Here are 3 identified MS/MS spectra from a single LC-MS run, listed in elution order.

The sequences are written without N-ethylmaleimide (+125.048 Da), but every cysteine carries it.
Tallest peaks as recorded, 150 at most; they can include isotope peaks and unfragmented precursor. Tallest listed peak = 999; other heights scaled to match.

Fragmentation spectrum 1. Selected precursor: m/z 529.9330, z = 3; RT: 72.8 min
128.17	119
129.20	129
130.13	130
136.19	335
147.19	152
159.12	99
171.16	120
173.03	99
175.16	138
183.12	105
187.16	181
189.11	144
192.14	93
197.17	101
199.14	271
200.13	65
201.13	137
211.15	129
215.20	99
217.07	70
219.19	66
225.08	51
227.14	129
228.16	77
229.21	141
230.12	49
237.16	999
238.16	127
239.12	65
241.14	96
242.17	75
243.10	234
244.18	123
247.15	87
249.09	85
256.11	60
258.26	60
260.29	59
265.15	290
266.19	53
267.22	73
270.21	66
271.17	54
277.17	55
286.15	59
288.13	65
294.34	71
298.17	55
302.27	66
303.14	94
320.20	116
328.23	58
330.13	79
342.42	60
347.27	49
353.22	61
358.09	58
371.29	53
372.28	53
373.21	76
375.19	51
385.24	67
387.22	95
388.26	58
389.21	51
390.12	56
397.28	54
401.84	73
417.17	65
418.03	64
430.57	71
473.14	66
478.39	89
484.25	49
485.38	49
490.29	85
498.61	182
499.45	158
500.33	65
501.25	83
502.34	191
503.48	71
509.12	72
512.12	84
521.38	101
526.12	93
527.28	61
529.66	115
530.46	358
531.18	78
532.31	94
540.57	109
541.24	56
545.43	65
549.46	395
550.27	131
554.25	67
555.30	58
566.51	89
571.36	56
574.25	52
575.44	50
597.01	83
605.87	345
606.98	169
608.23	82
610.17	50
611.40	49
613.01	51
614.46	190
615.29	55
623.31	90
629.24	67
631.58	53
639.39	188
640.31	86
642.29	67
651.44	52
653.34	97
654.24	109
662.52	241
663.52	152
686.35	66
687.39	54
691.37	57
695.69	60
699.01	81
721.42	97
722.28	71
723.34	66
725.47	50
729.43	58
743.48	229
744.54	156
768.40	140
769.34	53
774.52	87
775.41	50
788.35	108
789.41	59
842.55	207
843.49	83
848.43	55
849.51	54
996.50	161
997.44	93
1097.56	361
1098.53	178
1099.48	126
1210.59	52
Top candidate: TYILTCEHDVLR
Confidence: near certain, 99%
Error: +0.6 ppm
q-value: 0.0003
Annotation: a2 at 237.16, y8++ at 549.46, y8 at 1097.56, y9++ at 605.87, imm(Y) at 136.19, b2 at 265.15, y10++ at 662.52, y4 at 502.34, y5 at 639.39, y8 isotope at 1098.53, y7 at 996.50, y6 at 768.40, y1 at 175.16, y5++ at 320.20, y3 at 387.22, y7 isotope at 997.44, b2-H2O at 247.15, y5 isotope at 640.31, y4 isotope at 503.48, y2-H2O at 270.21, y6 isotope at 769.34, y9 at 1210.59

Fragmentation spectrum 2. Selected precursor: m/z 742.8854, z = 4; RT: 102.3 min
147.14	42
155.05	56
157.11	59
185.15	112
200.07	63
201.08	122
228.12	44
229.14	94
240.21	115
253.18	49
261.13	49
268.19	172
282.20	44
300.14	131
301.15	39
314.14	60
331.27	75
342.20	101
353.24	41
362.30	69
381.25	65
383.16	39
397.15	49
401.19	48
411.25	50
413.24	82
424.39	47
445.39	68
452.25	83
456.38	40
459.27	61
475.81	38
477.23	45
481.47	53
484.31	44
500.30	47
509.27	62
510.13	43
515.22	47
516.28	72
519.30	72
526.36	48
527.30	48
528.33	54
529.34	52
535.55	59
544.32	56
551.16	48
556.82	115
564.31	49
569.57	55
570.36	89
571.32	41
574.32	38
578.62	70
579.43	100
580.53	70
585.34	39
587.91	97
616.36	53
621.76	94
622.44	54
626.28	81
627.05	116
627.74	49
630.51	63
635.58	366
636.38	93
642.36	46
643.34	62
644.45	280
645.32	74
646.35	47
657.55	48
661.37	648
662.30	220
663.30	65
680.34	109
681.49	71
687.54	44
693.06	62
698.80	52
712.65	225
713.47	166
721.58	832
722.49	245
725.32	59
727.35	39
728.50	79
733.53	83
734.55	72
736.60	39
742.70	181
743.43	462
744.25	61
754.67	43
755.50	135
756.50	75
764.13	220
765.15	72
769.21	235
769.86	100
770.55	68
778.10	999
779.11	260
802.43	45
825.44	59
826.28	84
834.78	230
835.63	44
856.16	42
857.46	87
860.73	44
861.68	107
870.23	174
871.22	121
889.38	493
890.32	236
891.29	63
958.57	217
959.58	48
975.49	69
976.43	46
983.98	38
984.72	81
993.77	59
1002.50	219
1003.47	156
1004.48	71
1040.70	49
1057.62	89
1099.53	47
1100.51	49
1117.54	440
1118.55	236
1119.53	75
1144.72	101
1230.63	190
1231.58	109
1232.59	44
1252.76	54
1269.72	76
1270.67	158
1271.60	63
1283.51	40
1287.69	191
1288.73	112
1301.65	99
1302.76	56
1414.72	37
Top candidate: QVASHVGLHSASIPGILALDLCPSDTNK
Confidence: near certain, 99%
Error: +0.0 ppm
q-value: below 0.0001
Annotation: b16++ at 778.10, b15++ at 721.58, y6 at 661.37, y7 at 889.38, y9 at 1117.54, b13-H2O++ at 635.58, b13++ at 644.45, y9 isotope at 1118.55, y7 isotope at 890.32, b16-H2O++ at 769.21, b17++ at 834.78, b15-H2O++ at 712.65, y6 isotope at 662.30, y8 at 1002.50, b13 at 1287.69, y10 at 1230.63, b18++ at 870.23, b13-NH3 at 1270.67, y8 isotope at 1003.47, b17+++ at 556.82, b13 isotope at 1288.73, y10 isotope at 1231.58, y11 at 1301.65, b12++ at 587.91, b13-H2O at 1269.72, y3 at 362.30, b13-NH3 isotope at 1271.60, y6-H2O at 643.34, y4-H2O at 459.27, y11 isotope at 1302.76, b6 at 622.44, y9-NH3 at 1100.51, y2 at 261.13, y5 at 564.31, b21++ at 1040.70, y9-H2O at 1099.53, y4 at 477.23, b2 at 228.12, b3-NH3 at 282.20, y1 at 147.14, y12 at 1414.72

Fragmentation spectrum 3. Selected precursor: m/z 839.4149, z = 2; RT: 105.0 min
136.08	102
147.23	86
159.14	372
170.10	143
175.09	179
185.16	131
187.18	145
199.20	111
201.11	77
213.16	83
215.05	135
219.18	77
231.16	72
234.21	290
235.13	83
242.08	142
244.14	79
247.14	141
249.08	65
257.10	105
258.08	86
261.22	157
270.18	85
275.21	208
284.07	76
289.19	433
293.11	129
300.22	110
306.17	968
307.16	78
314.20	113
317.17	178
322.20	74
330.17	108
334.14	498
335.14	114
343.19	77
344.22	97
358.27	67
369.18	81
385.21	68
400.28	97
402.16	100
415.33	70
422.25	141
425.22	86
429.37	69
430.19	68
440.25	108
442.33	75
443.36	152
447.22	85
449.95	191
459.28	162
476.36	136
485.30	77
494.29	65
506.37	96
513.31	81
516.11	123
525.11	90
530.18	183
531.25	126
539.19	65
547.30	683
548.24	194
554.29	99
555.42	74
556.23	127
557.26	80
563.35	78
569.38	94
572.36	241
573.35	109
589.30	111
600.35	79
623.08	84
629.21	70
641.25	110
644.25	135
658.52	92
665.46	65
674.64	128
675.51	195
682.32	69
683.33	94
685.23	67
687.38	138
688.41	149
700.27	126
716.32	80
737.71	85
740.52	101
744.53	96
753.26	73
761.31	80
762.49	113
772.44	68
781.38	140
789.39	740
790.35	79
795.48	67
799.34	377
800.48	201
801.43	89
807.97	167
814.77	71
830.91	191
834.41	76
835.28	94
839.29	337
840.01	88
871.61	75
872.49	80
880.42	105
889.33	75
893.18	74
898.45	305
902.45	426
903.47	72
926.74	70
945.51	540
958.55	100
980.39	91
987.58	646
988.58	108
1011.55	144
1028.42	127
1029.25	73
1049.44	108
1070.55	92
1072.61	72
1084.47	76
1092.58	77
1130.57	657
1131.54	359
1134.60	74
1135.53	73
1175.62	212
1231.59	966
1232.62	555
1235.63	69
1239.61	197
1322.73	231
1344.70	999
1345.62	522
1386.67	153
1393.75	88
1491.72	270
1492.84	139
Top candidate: WFLTCINQPQFR
Confidence: near certain, 99%
Error: +1.1 ppm
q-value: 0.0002
Annotation: y10 at 1344.70, a2 at 306.17, y9 at 1231.59, y6 at 789.39, y4 at 547.30, y8 at 1130.57, y9 isotope at 1232.62, y10 isotope at 1345.62, b2 at 334.14, y7 at 902.45, y11 at 1491.72, y5 at 675.51, b4 at 548.24, b4-H2O or y4-NH3 at 530.18, y1 at 175.09, y11 isotope at 1492.84, b3 at 447.22, y6 isotope at 790.35, b6 at 889.33, y2 at 322.20, y7 isotope at 903.47, b3-H2O at 429.37, y6-NH3 at 772.44

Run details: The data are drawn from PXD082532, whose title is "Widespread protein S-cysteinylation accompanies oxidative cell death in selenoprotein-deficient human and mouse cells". Species listed for the study: Homo sapiens and Mus musculus. The study asks whether disrupting selenocysteine metabolism upstream of GPX4 drives oxidative cell death, measuring protein S-cysteinylation. PSTK-knockout human HT-1080 cells and Txnrd1-knockout mouse Pfa1 cells were treated with or without buthionine sulfoximine to deplete glutathione, in the presence of liproxstatin-1, and cysteinylated, NEM-capped and unmodified cysteines were quantified in the same run. In situ TCA precipitation, lysis with NEM thiol blocking, acetone re-precipitation, in-gel trypsin digestion; C18 nanoLC 130-min gradient, Orbitrap Fusion Lumos with FAIMS (-40/-55/-70 V), DDA with HCD and ion-trap MS2. Sample details: extract: in-gel tryptic digest. Digestion was done with trypsin. Instrument: Orbitrap Fusion Lumos (fragmentation by HCD). Fragment masses are of low resolution, good to about 0.5 m/z.